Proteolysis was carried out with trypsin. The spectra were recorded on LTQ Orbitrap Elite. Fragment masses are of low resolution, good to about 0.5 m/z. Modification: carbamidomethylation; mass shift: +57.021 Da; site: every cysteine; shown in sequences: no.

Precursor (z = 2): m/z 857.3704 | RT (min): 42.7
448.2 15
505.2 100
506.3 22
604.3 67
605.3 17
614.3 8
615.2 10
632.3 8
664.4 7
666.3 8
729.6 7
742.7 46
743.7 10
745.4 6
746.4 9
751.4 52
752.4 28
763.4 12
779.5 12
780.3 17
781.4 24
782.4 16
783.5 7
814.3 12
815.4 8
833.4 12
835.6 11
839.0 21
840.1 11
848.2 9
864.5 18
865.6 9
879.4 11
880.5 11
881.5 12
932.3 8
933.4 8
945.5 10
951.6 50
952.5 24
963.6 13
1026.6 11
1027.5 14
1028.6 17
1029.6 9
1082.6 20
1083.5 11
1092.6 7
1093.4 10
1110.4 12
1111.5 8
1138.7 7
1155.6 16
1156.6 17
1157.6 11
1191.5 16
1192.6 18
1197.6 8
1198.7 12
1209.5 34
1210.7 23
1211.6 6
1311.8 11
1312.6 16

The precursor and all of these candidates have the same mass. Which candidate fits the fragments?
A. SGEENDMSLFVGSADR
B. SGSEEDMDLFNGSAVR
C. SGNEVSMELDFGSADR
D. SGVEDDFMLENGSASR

SGEENDMSLFVGSADR, labeled A. The b and y ion matches total 15 for A, 3 for B, 6 for C and 4 for D.

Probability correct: 99%
Peak assignments: 448.2 is y4, 505.2 is y5, 506.3 is y5 M+1, 604.3 is y6, 605.3 is y6 M+1, 614.3 is b6-18, 615.2 is b6-17, 632.3 is b6, 745.4 is b7-18, 751.4 is y7, 752.4 is y7 M+1, 763.4 is b7, 833.4 is b8-17, 864.5 is y8, 865.6 is y8 M+1, 951.6 is y9, 952.5 is y9 M+1, 1082.6 is y10, 1083.5 is y10 M+1, 1092.6 is b10-18, 1093.4 is b10-17, 1110.4 is b10, 1111.5 is b10 M+1, 1191.5 is b11-18, 1192.6 is b11-17, 1197.6 is y11, 1209.5 is b11, 1210.7 is b11 M+1